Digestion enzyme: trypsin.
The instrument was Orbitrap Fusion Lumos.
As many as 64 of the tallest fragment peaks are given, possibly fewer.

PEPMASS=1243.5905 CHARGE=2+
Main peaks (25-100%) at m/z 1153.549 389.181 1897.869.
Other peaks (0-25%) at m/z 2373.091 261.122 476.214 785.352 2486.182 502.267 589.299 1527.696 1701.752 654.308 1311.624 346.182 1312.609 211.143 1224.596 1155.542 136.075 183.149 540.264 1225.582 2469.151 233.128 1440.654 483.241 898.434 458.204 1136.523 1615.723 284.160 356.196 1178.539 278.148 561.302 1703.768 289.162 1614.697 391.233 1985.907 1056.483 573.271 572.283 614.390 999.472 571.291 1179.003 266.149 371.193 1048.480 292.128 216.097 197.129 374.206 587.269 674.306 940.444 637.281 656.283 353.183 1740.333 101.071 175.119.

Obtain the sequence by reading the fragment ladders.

The neutral mass calculated from the precursor m/z 1243.5905 and charge 2+ is 2485.166 Da.

y series (read from the C-terminus; start 19.018, water plus a proton):
y1 175.119: +156.101 = R
y 289.162: +114.043 = tentatively N, or G + G
y 346.182: +57.020 = G
y 483.241: +137.059 = H
y 540.264: +57.023 = G
y 654.308: +114.044 = N
y 785.352: +131.044 = M
y 898.434: +113.082 = L/I
y 999.472: +101.038 = T
y 1056.483: +57.011 = G
y 1153.549: +97.066 = P
y 1224.596: +71.047 = A
y 1311.624: +87.028 = S
y 1440.654: +129.030 = E
y 1527.696: +87.042 = S
y 1701.752: +174.056 = tentatively S + S
y 1897.869: +196.117 = a gap that could be P + V
y 2373.091: +475.222 = a stretch that the mass alone does not identify
Intact peptide (MH+) less the final y ion: 113.08 = L/I

The b ions, taken from the N-terminus, build up from a proton (1.007):
b2 211.143: +210.136 = a gap that could be L/I + P
b3 374.206: +163.063 = Y
b4 502.267: +128.061 = Q
b5 589.299: +87.032 = S

Joining the ladders at b 211.143 and y 2373.091: 97.05 = P

Reading, N- to C-terminus: LPYQS(196.117 Da)(174.056 Da)SESAPGTLMNGHG(114.043 Da)R (unresolved stretches are given as masses). Any L could be I.

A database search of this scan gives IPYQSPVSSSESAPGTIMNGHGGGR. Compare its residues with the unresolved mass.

- PV: calculated 196.121, observed 196.117
- SS: calculated 174.064, observed 174.056
- GG: calculated 114.043, observed 114.043
The whole peptide comes to 2485.166 Da, against 2485.166 measured.

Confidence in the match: very high, 99%
Fragment ions:
imm(Q): 101.071
imm(Y): 136.075
y1: 175.119
a2: 183.149
PV internal: 197.129
b2: 211.143
QS internal: 216.097
PY-CO internal: 233.128
PY internal: 261.122
SPV-H2O internal: 266.149
SPV internal: 284.160
y3: 289.162
YQ internal: 292.128
y4: 346.182
b3-H2O: 356.196
SPVS internal: 371.193
b3: 374.206
PYQ internal: 389.181
PYQS internal: 476.214
y5: 483.241
b4: 502.267
y6: 540.264
a5: 561.302
b5-H2O: 571.291
b5-NH3: 572.283
PVSSSE internal: 587.269
b5: 589.299
y7-NH3: 637.281
y7: 654.308
y8: 785.352
y9: 898.434
y20-H2O²⁺: 940.444
y10: 999.472
y22-NH3²⁺: 1048.480
y11: 1056.483
y12-NH3: 1136.523
y12: 1153.549
y24-NH3²⁺: 1178.539
y13: 1224.596
y14: 1311.624
y15: 1440.654
y16: 1527.696
y17: 1614.697
y18: 1701.752
y20: 1897.869
b20-H2O: 1985.907
y24: 2373.091
prec: 2486.182